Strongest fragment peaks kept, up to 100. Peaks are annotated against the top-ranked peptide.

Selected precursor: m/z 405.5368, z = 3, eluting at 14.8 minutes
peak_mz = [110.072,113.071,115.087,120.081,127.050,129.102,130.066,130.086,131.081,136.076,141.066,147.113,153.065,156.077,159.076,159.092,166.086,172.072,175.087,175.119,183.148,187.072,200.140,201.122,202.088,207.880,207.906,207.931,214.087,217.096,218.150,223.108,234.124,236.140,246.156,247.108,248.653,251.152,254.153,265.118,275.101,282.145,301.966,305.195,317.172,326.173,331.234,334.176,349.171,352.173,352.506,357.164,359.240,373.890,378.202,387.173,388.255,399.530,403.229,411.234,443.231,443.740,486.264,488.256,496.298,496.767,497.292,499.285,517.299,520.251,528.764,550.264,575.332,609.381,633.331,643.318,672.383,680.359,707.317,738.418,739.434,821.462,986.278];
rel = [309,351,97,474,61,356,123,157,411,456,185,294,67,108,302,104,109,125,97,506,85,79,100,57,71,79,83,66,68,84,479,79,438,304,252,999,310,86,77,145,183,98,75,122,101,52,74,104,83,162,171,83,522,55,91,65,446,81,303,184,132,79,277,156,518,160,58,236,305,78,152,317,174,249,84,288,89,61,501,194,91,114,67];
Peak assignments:
175.119	y1 +R
246.156	y2 +A
359.240	y3 +L
496.298	y4 +H
248.653	y4²⁺
609.381	y5 +L
305.195	y5²⁺
738.418	y6 +E
443.231	y7²⁺ +M(ox)
528.764	y9²⁺ +GN
159.076	b2 +GT
821.462	y7-CH4SO
411.234	y7-CH4SO²⁺
496.767	y9-CH4SO²⁺
520.251	y9-NH3²⁺
141.066	b2-H2O
131.081	a2
399.530	p-H2O³⁺
110.072	imm. H
Matches:
1) GTGNM(ox)ELHLAR (99%)
PTMs: oxidation on M5 | Theoretical neutral mass: 1213.5874 Da | Precursor error: +1.0 ppm | Matched intensity: 30% | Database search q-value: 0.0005 | Measured neutral mass: 1213.589 Da | Order not shown by the fragments: G1-T2, G3-N4

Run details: Digestion of the proteins employed trypsin. Instrument and fragmentation method: Q Exactive, HCD.